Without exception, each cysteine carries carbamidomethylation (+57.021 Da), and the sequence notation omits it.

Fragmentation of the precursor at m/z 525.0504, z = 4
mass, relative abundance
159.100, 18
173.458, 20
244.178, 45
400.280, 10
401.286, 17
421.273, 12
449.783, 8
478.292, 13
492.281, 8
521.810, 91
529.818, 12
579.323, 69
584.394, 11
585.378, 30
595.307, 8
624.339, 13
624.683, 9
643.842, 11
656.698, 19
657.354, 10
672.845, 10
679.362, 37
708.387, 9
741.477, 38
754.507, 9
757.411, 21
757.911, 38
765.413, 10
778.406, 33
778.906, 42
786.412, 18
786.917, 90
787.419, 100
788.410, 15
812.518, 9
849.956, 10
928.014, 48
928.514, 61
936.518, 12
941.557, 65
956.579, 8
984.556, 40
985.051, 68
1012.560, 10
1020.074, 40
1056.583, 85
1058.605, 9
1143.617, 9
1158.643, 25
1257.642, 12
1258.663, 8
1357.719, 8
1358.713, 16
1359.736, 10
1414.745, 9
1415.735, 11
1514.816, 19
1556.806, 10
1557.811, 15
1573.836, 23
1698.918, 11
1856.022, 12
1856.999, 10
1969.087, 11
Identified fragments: 521.810 z(11)(2+), 1056.583 c(9), 579.323 z(12)(2+), 985.051 c(19)(2+) 13C, 941.557 c(8), 928.514 c(18)(2+) 13C, 928.014 c(18)(2+), 244.178 z(2), 984.556 c(19)(2+), 741.477 c(6), 679.362 z(14)(2+), 585.378 c(5), 1158.643 z(12)+H, 757.411 z(15)(2+), 656.698 c(19)(3+), 401.286 z(3)+H, 478.292 z(10)(2+), 421.273 z(8)(2+), 584.394 z(5), 643.842 z(13)(2+), 1698.918 c(17), 1969.087 z(19)+H, 849.956 c(17)(2+), 672.845 c(13)(2+), 400.280 z(3), 812.518 c(7), 1143.617 c(10), 754.507 z(7), 449.783 z(9)(2+), 1357.719 z(14)
Peptide call: LLPFPRAEDSGGSLGALRLK
Confidence: 99%
Alternative assignments: nothing close
PTMs: none
Elemental formula: C94H157N27O27
Mass error: -0.8 ppm
Explained intensity: 57%
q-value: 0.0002
Protein: RasGAP-activating-like protein 1 (Rasal1, Q9Z268)
Location: 233-252
Observed mass: 2096.172 Da

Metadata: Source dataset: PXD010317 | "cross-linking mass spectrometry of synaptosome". The sample analysed here came from Mus musculus. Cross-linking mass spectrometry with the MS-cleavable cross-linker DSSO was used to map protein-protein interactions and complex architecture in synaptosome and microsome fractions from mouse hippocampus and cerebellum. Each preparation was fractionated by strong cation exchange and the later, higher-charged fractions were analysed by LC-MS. The sample: run type: fraction series; strain: C57BL/6; material: hippocampus; extract: synaptosome fraction; treatment: DSSO cross-linking; fraction: SCX fraction 18. Cleaved with trypsin. Setup: LTQ Orbitrap Elite, ETD.